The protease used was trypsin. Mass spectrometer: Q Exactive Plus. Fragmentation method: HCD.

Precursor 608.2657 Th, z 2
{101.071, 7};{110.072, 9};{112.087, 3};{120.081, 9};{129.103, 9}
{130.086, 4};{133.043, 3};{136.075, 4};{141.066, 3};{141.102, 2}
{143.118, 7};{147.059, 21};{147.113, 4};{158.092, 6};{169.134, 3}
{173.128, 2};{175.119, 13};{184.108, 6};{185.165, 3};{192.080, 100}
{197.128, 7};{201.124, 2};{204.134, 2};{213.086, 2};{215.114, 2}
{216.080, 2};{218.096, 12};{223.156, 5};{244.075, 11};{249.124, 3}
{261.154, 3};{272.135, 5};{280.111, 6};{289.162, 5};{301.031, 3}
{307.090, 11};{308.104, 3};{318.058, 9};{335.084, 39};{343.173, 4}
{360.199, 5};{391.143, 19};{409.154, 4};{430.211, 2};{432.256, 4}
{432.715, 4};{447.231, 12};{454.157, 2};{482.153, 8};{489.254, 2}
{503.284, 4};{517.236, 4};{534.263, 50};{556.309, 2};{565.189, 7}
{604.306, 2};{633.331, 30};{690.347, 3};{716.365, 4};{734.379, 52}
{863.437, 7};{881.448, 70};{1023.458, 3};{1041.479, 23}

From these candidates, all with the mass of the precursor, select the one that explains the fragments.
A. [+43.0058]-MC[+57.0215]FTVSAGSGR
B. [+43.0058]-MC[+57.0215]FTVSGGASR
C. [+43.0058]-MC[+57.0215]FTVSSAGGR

C fits best. Ion types: b and y; matched: 9 for A, 9 for B and 11 for C.

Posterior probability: 85%
Identified fragments: 175.119 y_1; 289.162 y_3; 360.199 y_4; 447.231 y_5; 534.263 y_6; 633.331 y_7; 734.379 y_8; 881.448 y_9; 1041.479 y_10; 335.084 b_2; 482.153 b_3; 158.092 y_1-NH3; 215.114 y_2-NH3; 272.135 y_3-NH3; 343.173 y_4-NH3; 517.236 y_6-NH3; 716.365 y_8-H2O; 863.437 y_9-H2O; 432.715 y_9-NH3++; 565.189 b_4-H2O; 147.059 a_1; 307.090 a_2; 454.157 a_3; 173.128 int(TV-CO); 201.124 int(TV); 249.124 int(FT); 280.111 int(C[+57.0215]F-CO); 308.104 int(C[+57.0215]F); 391.143 int(C[+57.0215]FT-H2O); 409.154 int(C[+57.0215]FT); 112.087 imm. R-NH3; 120.081 imm. F; 133.043 imm. C(cam)